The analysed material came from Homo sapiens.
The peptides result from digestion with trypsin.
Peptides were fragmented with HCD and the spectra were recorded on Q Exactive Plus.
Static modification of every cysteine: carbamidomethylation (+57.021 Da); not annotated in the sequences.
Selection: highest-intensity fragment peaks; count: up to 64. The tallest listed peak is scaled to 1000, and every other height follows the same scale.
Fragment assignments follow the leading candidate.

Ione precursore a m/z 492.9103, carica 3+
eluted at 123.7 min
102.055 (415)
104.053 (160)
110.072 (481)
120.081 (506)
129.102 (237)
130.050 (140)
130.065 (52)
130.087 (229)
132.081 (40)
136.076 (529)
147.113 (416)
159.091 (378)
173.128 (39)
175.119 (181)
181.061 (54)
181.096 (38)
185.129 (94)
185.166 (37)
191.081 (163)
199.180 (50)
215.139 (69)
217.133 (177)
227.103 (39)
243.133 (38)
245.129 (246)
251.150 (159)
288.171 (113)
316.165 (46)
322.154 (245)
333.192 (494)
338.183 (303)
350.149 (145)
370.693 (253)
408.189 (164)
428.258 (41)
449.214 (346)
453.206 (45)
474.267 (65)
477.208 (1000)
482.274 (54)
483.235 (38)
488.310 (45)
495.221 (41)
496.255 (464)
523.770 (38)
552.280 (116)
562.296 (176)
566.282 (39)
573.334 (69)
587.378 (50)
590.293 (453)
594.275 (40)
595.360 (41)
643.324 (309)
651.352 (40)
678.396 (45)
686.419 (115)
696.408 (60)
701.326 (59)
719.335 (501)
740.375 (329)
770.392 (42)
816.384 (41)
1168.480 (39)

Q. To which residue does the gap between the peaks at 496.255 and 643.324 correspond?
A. Taking the difference yields 147.069, in agreement with phenylalanine (F), residue mass 147.068.

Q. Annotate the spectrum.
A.
102.055 a(1)+
110.072 imm(H)
120.081 imm(F)
129.102 y(1)-H2O+
130.087 y(1)-NH3+
136.076 imm(Y)
147.113 y(1)+
159.091 imm(W)
215.139 LE-CO internal
217.133 PF-CO internal
227.103 EP internal
243.133 LE internal
245.129 PF internal
251.150 LH internal
316.165 y(2)-NH3+
322.154 YW-CO internal
333.192 y(2)+
350.149 YW internal
370.693 y(5)++
408.189 PFY internal
477.208 b(4)-H2O+
495.221 b(4)+
496.255 y(3)+
590.293 b(5)-H2O+
594.275 PFYW internal
643.324 y(4)+
719.335 b(6)-H2O+
740.375 y(5)+
816.384 b(7)-H2O+

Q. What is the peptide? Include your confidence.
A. EDLHLEPFYWK
Estimated confidence: 98%

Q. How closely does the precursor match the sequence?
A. The m/z calculates to 492.9101, so the error is +0.4 ppm.

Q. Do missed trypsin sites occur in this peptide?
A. No, none.